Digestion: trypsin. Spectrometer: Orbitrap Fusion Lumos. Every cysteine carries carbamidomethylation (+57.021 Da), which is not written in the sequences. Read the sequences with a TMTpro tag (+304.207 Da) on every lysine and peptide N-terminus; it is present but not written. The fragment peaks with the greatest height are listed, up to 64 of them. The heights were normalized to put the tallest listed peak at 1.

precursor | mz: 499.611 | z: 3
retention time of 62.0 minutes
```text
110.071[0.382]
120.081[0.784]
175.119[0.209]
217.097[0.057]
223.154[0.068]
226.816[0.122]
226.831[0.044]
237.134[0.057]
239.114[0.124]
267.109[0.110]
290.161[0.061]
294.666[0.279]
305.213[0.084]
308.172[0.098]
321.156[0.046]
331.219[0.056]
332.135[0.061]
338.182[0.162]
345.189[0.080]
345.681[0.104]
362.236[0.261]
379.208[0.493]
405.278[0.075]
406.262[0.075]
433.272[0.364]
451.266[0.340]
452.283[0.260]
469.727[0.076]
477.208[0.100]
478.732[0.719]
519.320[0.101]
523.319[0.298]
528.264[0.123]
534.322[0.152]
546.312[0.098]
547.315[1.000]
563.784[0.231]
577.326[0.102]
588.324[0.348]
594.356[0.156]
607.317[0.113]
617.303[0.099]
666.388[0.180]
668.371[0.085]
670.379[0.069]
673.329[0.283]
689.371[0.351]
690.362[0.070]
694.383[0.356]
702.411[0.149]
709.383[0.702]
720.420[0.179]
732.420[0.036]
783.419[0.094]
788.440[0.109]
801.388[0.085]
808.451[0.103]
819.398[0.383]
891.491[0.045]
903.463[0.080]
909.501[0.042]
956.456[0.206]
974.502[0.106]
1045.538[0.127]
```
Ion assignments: y_1 175.12; y_2 338.18; y_3 451.27; y_4 588.32; y_4++ 294.67; y_5 689.37; y_5++ 345.19; y_6 788.44; y_7 903.46; y_8 974.50; y_9 1045.54; b_1 452.28; b_2 523.32; b_3 594.36; b_4 709.38; b_5 808.45; b_6 909.50; y_2-NH3 321.16; b_6-H2O 891.49; internal TH 239.11; imm. H 110.07; imm. F 120.08; whole tag 305.21
Likeliest peptide: FAADVTHIYR, probability 0.99
Modifications: only the fixed ones | Chemical formula: C63[13C]7H106N16[15N]2O18 | Matched intensity: 42% | Backbone bonds with an ion: 9 of 9 | Precursor neutral mass: 1495.811 Da